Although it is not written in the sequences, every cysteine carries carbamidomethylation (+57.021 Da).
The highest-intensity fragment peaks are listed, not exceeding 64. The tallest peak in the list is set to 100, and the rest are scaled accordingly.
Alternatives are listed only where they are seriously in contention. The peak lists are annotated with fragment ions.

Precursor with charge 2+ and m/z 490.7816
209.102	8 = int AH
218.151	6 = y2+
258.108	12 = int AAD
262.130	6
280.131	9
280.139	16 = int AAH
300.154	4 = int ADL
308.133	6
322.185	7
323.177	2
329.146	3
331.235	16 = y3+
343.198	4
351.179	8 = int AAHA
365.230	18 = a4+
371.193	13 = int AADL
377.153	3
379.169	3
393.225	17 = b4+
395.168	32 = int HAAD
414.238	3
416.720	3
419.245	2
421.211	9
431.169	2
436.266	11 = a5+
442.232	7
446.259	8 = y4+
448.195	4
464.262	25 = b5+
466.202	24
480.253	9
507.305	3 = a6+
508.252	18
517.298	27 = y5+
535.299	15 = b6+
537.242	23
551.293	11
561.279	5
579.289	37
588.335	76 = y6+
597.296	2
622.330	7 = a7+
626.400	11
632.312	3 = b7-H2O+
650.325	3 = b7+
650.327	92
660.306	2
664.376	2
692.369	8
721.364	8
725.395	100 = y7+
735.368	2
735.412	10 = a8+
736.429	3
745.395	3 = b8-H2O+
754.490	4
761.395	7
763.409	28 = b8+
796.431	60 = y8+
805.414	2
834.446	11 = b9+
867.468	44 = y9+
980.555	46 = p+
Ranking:
- LAAHAADLAK, very high, 99%
PTMs: none; Elemental formula: C43H73N13O13; Share of listed intensity explained: 65%; Bonds covered: 9 of 9; Protein's organism: Caulobacter vibrioides; Residues whose order the peaks leave open: none

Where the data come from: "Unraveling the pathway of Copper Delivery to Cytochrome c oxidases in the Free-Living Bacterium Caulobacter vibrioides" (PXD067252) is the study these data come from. The sample was sourced from Caulobacter vibrioides NA1000. The proteins had been digested by trypsin. Instrument for these spectra: timsTOF Pro.